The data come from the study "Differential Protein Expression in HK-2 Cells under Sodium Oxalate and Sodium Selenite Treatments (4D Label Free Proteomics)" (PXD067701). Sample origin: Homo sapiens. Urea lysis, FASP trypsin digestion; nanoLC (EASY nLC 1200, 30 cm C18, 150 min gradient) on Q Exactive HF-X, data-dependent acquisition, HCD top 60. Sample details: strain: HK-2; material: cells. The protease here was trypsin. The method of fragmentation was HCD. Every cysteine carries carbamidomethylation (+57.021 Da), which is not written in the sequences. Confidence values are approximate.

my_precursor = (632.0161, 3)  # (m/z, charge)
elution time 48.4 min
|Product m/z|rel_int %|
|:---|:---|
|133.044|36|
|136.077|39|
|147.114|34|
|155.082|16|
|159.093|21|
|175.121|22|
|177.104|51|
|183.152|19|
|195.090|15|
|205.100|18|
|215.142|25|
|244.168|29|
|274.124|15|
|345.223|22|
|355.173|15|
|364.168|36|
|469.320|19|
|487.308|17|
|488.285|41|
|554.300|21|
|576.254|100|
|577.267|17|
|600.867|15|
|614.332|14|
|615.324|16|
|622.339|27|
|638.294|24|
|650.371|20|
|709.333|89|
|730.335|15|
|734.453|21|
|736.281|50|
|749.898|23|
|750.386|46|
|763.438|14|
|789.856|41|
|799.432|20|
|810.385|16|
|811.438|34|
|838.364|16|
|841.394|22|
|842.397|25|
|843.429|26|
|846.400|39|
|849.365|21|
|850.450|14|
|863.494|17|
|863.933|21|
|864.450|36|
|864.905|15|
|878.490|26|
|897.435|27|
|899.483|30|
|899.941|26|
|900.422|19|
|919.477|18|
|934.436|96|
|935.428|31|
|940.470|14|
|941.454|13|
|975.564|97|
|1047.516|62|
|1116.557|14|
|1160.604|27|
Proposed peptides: {"GHVTQDAPIPGSPLYTIK": "highly likely"}
Modifications: none | Chemical formula: C86H136N22O26 | Explained intensity: 22% | Bonds covered: 6 of 17 | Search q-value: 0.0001 | Protein match: 116 kDa U5 small nuclear ribonucleoprotein component (EFTUD2, Q15029)
Assigned peaks:
136.077 Imm-Y
147.114 y1
195.090 b2
355.173 b7^2
488.285 y9^2
615.324 int(PGSPLY)
638.294 b6
709.333 b7
734.453 y6
919.477 b9
975.564 y9
Further peaks fit a co-eluting peptide: GFLTERDDILCPDCGK (3+, m/z 632.63): b2 205.100, y3 364.168, y5 576.254, y6 736.281, y7 849.365, b8 934.436, b9 1047.516, b10 1160.604